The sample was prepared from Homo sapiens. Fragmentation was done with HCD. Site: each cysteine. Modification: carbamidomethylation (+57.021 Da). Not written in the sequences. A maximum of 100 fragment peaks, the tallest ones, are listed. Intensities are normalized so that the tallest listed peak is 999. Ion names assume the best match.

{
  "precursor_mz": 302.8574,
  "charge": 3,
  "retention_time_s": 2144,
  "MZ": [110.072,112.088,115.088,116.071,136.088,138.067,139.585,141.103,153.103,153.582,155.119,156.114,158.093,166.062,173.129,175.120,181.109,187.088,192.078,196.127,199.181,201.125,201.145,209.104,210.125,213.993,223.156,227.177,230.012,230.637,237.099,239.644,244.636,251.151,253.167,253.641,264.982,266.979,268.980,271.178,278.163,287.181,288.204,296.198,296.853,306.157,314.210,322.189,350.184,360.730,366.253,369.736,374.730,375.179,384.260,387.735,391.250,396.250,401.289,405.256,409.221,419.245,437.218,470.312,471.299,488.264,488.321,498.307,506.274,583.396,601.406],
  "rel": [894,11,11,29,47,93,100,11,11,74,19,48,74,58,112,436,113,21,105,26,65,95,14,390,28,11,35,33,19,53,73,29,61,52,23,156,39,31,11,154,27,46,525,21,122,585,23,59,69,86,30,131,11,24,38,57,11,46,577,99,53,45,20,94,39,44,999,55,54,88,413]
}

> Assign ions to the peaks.
175.120 y1
288.204 y2
401.289 y3
201.145 y3 2+
488.321 y4
601.406 y5
369.736 y6 2+
405.256 y7 2+
306.157 b3
153.582 b3 2+
419.245 b4
210.125 b4 2+
506.274 b5
253.641 b5 2+
158.093 y1-NH3
271.178 y2-NH3
384.260 y3-NH3
470.312 y4-H2O
471.299 y4-NH3
583.396 y5-H2O
360.730 y6-H2O 2+
396.250 y7-H2O 2+
488.264 b5-H2O
244.636 b5-H2O 2+
141.103 a2
278.163 a3
391.250 a4
296.853 prec-H2O 3+
173.129 int. LS-CO
181.109 int. AH-CO
199.181 int. LI-CO
201.125 int. LS
209.104 int. AH
223.156 int. HL-CO
227.177 int. LI
251.151 int. HL
296.198 int. LSL-H2O
314.210 int. LSL
322.189 int. AHL
409.221 int. AHLS
110.072 immonium H
112.088 immonium R-NH3

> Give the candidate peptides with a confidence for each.
1. PAHLSLIR (99%)

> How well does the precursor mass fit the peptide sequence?
Calculated m/z 302.8555 implies an error of +6.3 ppm.

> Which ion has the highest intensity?
m/z 488.321 represents y4, namely the last 4 residues (SLIR), charge 1+.

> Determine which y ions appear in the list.
y1, y2, y3, y4, y5, y6 and y7.